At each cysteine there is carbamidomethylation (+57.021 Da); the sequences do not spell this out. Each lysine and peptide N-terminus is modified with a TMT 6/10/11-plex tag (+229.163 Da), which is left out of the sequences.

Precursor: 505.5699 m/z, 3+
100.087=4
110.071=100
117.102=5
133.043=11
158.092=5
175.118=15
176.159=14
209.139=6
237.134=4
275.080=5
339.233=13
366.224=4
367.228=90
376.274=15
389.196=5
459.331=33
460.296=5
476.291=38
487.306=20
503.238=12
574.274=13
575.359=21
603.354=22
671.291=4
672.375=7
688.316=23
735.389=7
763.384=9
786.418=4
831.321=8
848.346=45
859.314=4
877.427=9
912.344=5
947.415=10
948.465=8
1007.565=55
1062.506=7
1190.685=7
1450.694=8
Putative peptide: HHVCNANM[+15.9949]MR
Estimated confidence: tentative
Runners-up: HHVCNANMM[+15.9949]R [speculative]
Localization is not certain.
Protein match: deoxyhypusine synthase (NEMVEDRAFT_v1g172583, A7SNR4) | Residues: 288-297 | Protein's organism: Nematostella vectensis | Observed mass: 1513.688 Da
Interpreted peaks (first sequence): 175.118 = y1; 912.344 = y7; 367.228 = b1; 603.354 = b3; 763.384 = b4; 877.427 = b5; 948.465 = b6; 1062.506 = b7; 158.092 = y1-NH3; 389.196 = y3-CH4SO; 503.238 = y4-CH4SO; 574.274 = y5-CH4SO; 688.316 = y6-CH4SO; 848.346 = y7-CH4SO; 947.415 = y8-CH4SO; 339.233 = a1; 476.291 = a2; 575.359 = a3; 735.389 = a4; 209.139 = internal HV-CO; 237.134 = internal HV; 275.080 = internal CN; 110.071 = H immonium; 133.043 = C(cam) immonium

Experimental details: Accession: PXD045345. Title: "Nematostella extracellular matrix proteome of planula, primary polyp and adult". Material from Nematostella vectensis was analysed. The enzyme used for digestion was trypsin. Spectra from Q Exactive.